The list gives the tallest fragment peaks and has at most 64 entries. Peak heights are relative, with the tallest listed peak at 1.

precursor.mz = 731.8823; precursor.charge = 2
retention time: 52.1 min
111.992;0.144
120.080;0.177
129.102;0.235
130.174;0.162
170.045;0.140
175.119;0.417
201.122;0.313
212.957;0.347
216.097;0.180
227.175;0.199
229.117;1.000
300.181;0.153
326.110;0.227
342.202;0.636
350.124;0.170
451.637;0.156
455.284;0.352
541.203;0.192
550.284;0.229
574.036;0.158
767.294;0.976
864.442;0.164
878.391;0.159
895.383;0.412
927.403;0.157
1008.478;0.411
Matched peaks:
y1 +R	175.119
y2 +C[Trioxidation]	326.110
y4 +SQ	541.203
y6 +PE	767.294
y7 +K	895.383
y8 +L	1008.478
b2 +VE	229.117
b3 +L	342.202
b4 +L	455.284
a2	201.122
SQ internal	216.097
LL internal	227.175
Plausible peptides:
1. VELLLKPESQC[Trioxidation]R: 0.90
Modifications: trioxidation on C11
Elemental formula: C61H107N17O22S
Calculated monoisotopic mass: 1461.7497 Da
Precursor mass error: +0.2 ppm
Intensity explained: 68%
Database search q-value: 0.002
Source protein: Phosphoribosylaminoimidazole carboxylase (PAICS, F1MN04)
Organism: Bos taurus
Residues the ladder does not order: V1-E2, P7-E8, S9-Q10

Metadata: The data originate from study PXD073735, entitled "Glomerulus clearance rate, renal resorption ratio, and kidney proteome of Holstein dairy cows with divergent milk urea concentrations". The sample was sourced from Bos taurus. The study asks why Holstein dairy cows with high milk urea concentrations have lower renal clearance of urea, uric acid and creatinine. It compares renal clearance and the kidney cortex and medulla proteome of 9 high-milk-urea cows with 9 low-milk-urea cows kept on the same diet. Conditions of this sample: strain: German Holstein; material: kidney cortex and medulla; medium: total mixed ration, 15% crude protein. The proteins were cleaved with trypsin. Spectra from Q Exactive HF.